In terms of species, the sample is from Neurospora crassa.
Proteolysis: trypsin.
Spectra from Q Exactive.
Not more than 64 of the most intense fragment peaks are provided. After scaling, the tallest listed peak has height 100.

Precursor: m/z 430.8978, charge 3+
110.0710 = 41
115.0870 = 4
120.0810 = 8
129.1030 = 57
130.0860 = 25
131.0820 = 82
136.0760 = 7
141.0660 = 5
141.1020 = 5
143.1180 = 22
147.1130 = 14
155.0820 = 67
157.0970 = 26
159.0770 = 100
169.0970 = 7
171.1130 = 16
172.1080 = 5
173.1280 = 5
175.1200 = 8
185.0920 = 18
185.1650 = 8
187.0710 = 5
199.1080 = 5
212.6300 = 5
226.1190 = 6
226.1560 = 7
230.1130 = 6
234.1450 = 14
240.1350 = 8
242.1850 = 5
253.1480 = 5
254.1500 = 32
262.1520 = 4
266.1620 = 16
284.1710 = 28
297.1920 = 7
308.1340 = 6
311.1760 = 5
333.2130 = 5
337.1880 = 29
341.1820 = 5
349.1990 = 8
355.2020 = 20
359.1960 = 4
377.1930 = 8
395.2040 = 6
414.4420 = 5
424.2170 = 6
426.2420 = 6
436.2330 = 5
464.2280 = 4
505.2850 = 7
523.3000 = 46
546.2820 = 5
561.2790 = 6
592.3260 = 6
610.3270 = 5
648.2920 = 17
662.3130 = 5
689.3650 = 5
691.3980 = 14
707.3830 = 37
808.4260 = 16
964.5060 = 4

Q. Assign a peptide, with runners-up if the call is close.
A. {"SAAPGVTPSPAAHK": 0.99}

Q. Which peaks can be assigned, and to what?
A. y1 147.1130; y2 284.1710; y3 355.2020; y4 426.2420; y5 523.3000; y5 2+ 262.1520; y6 610.3270; y7 707.3830; y8 808.4260; y10 964.5060; b2 159.0770; b3 230.1130; y1-H2O 129.1030; y1-NH3 130.0860; y2-H2O 266.1620; y6-H2O 592.3260; y7-H2O 689.3650; b2-H2O 141.0660; a2 131.0820; int. AP-CO 141.1020; int. PG 155.0820; int. GV 157.0970; int. AP 169.0970; int. TP-CO 171.1130; int. PS 185.0920; int. TP 199.1080; int. APG 226.1190; int. AAP 240.1350; int. PGV 254.1500; int. PAAH 377.1930; int. PSPAA 424.2170; int. PSPAAH 561.2790; imm. H 110.0710

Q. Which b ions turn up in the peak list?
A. b2 and b3.

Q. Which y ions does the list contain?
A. y1, y2, y3, y4, y5, y6, y7, y8 and y10.

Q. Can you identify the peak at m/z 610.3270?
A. m/z 610.3270 = y6; the last 6 residues (SPAAHK), charge 1+.

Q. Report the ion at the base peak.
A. m/z 159.0770: b2, the first 2 residues (SA), charge 1+.